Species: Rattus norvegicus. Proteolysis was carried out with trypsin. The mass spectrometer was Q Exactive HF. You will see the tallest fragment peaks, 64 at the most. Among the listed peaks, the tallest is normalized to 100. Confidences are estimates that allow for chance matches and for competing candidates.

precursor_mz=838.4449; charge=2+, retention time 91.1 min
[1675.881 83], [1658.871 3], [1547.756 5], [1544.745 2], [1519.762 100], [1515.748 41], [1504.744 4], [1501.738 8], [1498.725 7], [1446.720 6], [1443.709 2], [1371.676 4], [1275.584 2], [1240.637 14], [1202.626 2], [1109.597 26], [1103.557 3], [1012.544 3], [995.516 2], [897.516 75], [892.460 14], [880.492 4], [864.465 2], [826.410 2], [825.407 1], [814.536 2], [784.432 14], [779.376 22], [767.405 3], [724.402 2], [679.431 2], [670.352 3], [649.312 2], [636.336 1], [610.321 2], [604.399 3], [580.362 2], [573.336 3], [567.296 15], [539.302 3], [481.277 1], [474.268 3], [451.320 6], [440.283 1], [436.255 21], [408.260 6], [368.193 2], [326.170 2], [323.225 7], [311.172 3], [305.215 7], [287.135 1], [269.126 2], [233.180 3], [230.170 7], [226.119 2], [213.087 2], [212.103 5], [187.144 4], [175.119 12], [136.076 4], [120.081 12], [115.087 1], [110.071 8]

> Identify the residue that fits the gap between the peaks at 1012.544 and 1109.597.
The residue matching the gap of 97.053 is proline (P), residue mass 97.053.

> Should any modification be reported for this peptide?
Yes. On the peptide: a TMTpro tag on the N-terminus.

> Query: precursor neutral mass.
The value is 1674.875 Da, the product of (m/z − 1.00728) and 2.

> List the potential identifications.
(+304.21)-MMPDLPNVGLER [secure, 99%]

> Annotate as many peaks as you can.
175.119 y1 | 212.103 internal-PN | 213.087 internal-PD | 287.135 y2-17 | 305.215 cleaved tag | 311.172 internal-PNV | 326.170 internal-PDL | 368.193 internal-PNVG | 408.260 a1 | 436.255 b1 | 474.268 y4 | 481.277 internal-PNVGL | 539.302 a2 | 567.296 b2 | 573.336 y5 | 610.321 internal-PNVGLE | 636.336 internal-PDLPNV | 670.352 y6-17 | 767.405 y7-17 | 779.376 b4 | 784.432 y7 | 864.465 a5 | 880.492 y8-17 | 892.460 b5 | 897.516 y8 | 995.516 y9-17 | 1012.544 y9 | 1103.557 b7 | 1109.597 y10 | 1202.626 b8 | 1240.637 y11 | 1675.881 p